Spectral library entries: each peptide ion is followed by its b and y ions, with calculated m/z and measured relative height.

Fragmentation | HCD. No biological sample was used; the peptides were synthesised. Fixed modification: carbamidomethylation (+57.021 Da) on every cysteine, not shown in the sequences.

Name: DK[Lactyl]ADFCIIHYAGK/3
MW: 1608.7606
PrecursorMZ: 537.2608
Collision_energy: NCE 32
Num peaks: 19
138.089 2 y3^2+
147.113 44 y1
204.134 63 y2
275.171 70 y3
288.150 28 y5^2+
316.150 80 b2
325.145 3 b5^2+
344.692 4 y6^2+
387.187 31 b3
401.235 3 y7^2+
438.235 62 y4
502.214 11 b4
575.294 100 y5
688.378 72 y6
703.824 3 b11^2+
801.462 58 y7
809.313 1 b6
1035.482 1 b8
1406.641 1 b11

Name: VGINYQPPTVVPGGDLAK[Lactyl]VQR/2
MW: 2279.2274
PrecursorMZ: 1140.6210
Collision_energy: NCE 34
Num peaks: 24
175.119 7 y1
270.181 4 b3
303.178 4 y2
384.224 9 b4
402.246 3 y3
547.287 9 b5
602.362 3 y4
673.399 4 y5
675.346 6 b6
772.399 2 b7
786.483 28 y6
803.452 37 y15^2+
901.510 1 y7
958.532 1 y8
1015.553 4 y9
1069.568 2 b10
1112.606 87 y10
1168.636 1 b11
1211.674 24 y11
1310.743 6 y12
1411.790 7 y13
1508.843 21 y14
1605.896 100 y15
1733.954 2 y16

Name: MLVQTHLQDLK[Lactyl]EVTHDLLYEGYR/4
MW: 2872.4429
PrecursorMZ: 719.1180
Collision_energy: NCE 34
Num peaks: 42
175.119 20 y1
245.132 94 b2
338.182 6 y2
344.158 2 y5^2+
344.200 6 b3
395.204 56 y3
412.228 3 b7^2+
524.246 25 y4
583.285 46 y9^2+
633.809 25 y10^2+
683.344 13 y11^2+
684.341 10 y16^3+
687.310 68 y5
710.365 6 b6
747.865 14 y12^2+
767.722 36 y18^3+
800.394 61 y6
801.404 50 y19^3+
844.091 10 y20^3+
847.923 29 y13^2+
877.113 62 y21^3+
904.465 21 y14^2+
913.478 62 y7
914.808 30 y22^3+
961.978 32 y15^2+
980.993 5 b16^2+
1026.008 34 y16^2+
1028.505 100 y8
1037.536 11 b17^2+
1066.535 14 b9
1082.550 54 y17^2+
1151.079 30 y18^2+
1165.564 72 y9
1179.619 4 b10
1201.603 32 y19^2+
1265.632 13 y20^2+
1266.611 82 y10
1365.680 28 y11
1494.722 19 y12
1694.838 8 y13
1807.922 4 y14
1922.949 4 y15